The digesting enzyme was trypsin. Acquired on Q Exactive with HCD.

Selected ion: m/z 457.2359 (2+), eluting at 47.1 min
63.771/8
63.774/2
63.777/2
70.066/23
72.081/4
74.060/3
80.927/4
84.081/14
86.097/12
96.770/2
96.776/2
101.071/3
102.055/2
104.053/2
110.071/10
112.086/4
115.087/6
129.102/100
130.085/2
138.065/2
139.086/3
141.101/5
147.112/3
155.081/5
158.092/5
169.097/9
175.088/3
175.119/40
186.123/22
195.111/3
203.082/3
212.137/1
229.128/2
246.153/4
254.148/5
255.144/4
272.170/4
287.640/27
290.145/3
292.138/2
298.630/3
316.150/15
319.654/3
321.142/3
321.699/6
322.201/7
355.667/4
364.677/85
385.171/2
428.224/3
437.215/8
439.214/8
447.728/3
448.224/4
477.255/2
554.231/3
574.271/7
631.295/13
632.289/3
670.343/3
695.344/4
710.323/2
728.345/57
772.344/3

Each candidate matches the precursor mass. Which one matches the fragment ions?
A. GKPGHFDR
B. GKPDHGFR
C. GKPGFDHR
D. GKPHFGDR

GKPGHFDR, listed as A.

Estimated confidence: near certain
Identified fragments: 175.12: y1, 290.15: y2, 437.22: y3, 574.27: y4, 287.64: y4 2+, 631.30: y5, 316.15: y5 2+, 728.35: y6, 364.68: y6 2+, 186.12: b2, 477.26: b5, 158.09: y1-NH3, 169.10: b2-NH3, 155.08: int PG, 292.14: int PGH, 554.23: int PGHFD, 70.07: immonium P, 84.08: immonium K-NH3, 110.07: immonium H, 112.09: immonium R-NH3